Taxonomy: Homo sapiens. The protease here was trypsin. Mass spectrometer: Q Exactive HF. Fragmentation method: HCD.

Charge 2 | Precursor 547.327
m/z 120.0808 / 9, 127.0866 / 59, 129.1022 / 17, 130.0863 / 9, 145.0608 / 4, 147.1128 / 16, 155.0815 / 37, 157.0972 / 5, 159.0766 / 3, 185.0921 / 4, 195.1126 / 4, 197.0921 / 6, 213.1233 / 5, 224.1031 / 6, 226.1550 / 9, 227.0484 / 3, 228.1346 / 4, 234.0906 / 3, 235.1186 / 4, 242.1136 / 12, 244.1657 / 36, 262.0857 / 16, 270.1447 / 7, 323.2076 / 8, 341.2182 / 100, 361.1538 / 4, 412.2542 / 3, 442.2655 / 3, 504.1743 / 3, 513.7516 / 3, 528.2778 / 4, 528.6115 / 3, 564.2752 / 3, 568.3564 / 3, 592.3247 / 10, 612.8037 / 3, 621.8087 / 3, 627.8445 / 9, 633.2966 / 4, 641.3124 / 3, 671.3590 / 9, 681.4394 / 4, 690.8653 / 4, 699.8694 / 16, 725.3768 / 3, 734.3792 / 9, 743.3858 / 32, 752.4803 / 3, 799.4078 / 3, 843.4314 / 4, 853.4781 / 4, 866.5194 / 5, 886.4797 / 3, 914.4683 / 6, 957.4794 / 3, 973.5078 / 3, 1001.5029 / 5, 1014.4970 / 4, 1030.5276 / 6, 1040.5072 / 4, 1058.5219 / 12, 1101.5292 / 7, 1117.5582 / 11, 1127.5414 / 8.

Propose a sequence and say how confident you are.
LNNAIRPPAK (0.98)

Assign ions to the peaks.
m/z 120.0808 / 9 unassigned, 127.0866 / 59 unassigned, 129.1022 / 17 y1-H2O, 130.0863 / 9 y1-NH3, 145.0608 / 4 unassigned, 147.1128 / 16 y1, 155.0815 / 37 unassigned, 157.0972 / 5 unassigned, 159.0766 / 3 unassigned, 185.0921 / 4 unassigned, 195.1126 / 4 unassigned, 197.0921 / 6 unassigned, 213.1233 / 5 unassigned, 224.1031 / 6 unassigned, 226.1550 / 9 unassigned, 227.0484 / 3 unassigned, 228.1346 / 4 b2, 234.0906 / 3 unassigned, 235.1186 / 4 unassigned, 242.1136 / 12 unassigned, 244.1657 / 36 unassigned, 262.0857 / 16 unassigned, 270.1447 / 7 unassigned, 323.2076 / 8 unassigned, 341.2182 / 100 unassigned, 361.1538 / 4 unassigned, 412.2542 / 3 y4, 442.2655 / 3 unassigned, 504.1743 / 3 unassigned, 513.7516 / 3 unassigned, 528.2778 / 4 unassigned, 528.6115 / 3 unassigned, 564.2752 / 3 unassigned, 568.3564 / 3 y5, 592.3247 / 10 unassigned, 612.8037 / 3 unassigned, 621.8087 / 3 unassigned, 627.8445 / 9 unassigned, 633.2966 / 4 unassigned, 641.3124 / 3 unassigned, 671.3590 / 9 unassigned, 681.4394 / 4 y6, 690.8653 / 4 unassigned, 699.8694 / 16 unassigned, 725.3768 / 3 unassigned, 734.3792 / 9 unassigned, 743.3858 / 32 unassigned, 752.4803 / 3 y7, 799.4078 / 3 unassigned, 843.4314 / 4 unassigned, 853.4781 / 4 unassigned, 866.5194 / 5 y8, 886.4797 / 3 unassigned, 914.4683 / 6 unassigned, 957.4794 / 3 unassigned, 973.5078 / 3 unassigned, 1001.5029 / 5 unassigned, 1014.4970 / 4 unassigned, 1030.5276 / 6 unassigned, 1040.5072 / 4 unassigned, 1058.5219 / 12 unassigned, 1101.5292 / 7 unassigned, 1117.5582 / 11 unassigned, 1127.5414 / 8 unassigned.

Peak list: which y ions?
y1, y4, y5, y6, y7 and y8.

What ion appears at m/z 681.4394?
m/z 681.4394 is assigned as y6, that is, the last 6 residues (IRPPAK), charge 1+.

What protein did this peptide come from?
Phosphatidylinositol-3,5-bisphosphate 3-phosphatase MTMR3 (MTMR3, Q13615), residues 114 to 123.